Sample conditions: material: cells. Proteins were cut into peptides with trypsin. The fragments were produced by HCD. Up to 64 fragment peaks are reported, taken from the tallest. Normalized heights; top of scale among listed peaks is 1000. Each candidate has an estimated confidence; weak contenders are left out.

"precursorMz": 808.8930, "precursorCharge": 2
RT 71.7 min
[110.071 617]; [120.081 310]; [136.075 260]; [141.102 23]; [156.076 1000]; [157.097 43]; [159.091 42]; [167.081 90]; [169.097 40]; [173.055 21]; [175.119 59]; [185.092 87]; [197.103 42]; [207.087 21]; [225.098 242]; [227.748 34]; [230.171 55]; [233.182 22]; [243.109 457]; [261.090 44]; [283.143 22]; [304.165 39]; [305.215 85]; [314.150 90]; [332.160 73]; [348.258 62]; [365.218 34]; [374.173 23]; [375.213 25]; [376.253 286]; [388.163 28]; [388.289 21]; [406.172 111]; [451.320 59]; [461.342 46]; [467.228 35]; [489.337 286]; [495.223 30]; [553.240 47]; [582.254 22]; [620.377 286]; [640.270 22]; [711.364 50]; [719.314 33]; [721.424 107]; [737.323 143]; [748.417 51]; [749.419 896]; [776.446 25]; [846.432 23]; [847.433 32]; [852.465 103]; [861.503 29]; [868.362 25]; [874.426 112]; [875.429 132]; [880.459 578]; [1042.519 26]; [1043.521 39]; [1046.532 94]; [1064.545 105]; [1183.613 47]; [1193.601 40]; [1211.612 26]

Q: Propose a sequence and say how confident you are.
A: [TMTpro]-AIMEMPSFYSH
P(correct): 99%

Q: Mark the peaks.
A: 156.08: y1 +H | 243.11: y2 +S | 406.17: y3 +Y | 553.24: y4 +F | 640.27: y5 +S | 737.32: y6 +P | 868.36: y7 +M | 376.25: b1 +[TMTpro]-A | 489.34: b2 +I | 620.38: b3 +M | 749.42: b4 +E | 880.46: b5 +M | 1064.55: b7 +PS | 1211.61: b8 +F | 225.10: y2-H2O | 388.16: y3-H2O | 719.31: y6-H2O | 1046.53: b7-H2O | 1193.60: b8-H2O | 348.26: a1 | 461.34: a2 | 721.42: a4 | 852.47: a5 | 1183.61: a8 | 157.10: internal-PS-CO | 167.08: internal-PS-H2O | 185.09: internal-PS | 261.09: internal-ME | 314.15: internal-PSF-H2O | 332.16: internal-PSF | 374.17: internal-IME | 495.22: internal-PSFY | 582.25: internal-PSFYS | 110.07: immonium H | 120.08: immonium F | 136.08: immonium Y | 305.22: tag ion

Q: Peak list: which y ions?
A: y1, y2, y3, y4, y5, y6 and y7.

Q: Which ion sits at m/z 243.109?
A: For m/z 243.109, the assignment is y2: the last 2 residues (SH), charge 1+.